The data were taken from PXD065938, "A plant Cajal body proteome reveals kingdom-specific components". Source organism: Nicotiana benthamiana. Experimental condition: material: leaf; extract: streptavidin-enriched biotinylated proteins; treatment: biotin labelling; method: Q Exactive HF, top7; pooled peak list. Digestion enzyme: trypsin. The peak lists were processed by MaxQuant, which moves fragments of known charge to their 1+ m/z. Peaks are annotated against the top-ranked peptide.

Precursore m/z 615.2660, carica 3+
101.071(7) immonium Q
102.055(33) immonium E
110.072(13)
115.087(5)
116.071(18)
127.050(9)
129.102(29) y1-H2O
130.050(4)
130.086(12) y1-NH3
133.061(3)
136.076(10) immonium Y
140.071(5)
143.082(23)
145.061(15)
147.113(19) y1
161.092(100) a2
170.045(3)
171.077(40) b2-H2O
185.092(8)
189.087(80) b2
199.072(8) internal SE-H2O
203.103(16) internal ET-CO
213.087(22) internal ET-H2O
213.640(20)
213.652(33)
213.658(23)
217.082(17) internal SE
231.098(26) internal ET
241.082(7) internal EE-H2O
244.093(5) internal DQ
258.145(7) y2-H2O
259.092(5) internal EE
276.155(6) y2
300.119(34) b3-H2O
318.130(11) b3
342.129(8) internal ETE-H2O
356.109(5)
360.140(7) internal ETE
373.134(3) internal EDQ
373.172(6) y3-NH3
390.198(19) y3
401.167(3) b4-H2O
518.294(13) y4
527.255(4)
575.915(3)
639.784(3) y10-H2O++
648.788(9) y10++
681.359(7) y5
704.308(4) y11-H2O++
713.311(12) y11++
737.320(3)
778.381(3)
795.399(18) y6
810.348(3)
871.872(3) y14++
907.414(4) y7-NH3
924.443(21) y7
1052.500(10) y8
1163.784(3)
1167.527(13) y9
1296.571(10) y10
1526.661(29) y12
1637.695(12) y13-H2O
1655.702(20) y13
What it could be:
- TSETEEDQENYKNEK [0.99]
Molecular formula: C74H114N20O35
Precursor mass error: +0.3 ppm
Matched intensity: 78%
Bonds covered: 14 of 14
Precursor neutral mass: 1842.776 Da
Residues whose order the peaks leave open: none